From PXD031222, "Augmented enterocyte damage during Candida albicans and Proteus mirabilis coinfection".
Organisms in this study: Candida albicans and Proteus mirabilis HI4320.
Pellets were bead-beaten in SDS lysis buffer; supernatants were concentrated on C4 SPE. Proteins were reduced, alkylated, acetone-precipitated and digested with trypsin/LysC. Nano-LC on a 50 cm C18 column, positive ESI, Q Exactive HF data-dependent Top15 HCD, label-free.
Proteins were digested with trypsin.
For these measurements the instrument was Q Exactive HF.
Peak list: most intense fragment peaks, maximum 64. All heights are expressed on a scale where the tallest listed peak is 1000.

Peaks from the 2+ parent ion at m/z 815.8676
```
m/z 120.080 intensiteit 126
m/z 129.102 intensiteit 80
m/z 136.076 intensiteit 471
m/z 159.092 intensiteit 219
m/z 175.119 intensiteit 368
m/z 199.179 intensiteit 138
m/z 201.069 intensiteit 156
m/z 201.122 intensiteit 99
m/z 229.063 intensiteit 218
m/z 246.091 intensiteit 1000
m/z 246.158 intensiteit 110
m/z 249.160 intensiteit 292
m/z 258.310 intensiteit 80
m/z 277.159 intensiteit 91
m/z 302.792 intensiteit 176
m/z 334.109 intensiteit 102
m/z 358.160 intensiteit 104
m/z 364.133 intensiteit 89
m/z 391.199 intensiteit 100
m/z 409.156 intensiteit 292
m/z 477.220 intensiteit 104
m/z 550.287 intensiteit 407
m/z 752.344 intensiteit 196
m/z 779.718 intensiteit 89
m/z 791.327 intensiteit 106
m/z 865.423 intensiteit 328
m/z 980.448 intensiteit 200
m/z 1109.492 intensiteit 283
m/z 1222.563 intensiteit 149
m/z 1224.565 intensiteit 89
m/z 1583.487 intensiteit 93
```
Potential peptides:
1) MNYIEDISDMMLR (confident, 99%)
Modifications: none
Molecular formula: C68H111N17O23S3
Monoisotopic mass: 1629.7201 Da
Precursor mass error: +0.3 ppm
Share of listed intensity explained: 68%
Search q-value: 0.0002
From protein: Protease 3 (ptrA, B4F2F8)
Protein positions: 410-422
Observed mass: 1629.721 Da
Cleavage: one end was not made by the enzyme
Stretches of unproven order: M1-N2, S8-D9, M10-L12
Assigned peaks: 175.119 -> y1, 550.287 -> y4, 752.344 -> y6, 865.423 -> y7, 980.448 -> y8, 1109.492 -> y9, 1222.563 -> y10, 246.091 -> b2, 409.156 -> b3, 229.063 -> b2-NH3, 201.122 -> int(IS), 334.109 -> int(SDM), 358.160 -> int(IED), 391.199 -> int(NYI), 136.076 -> immonium Y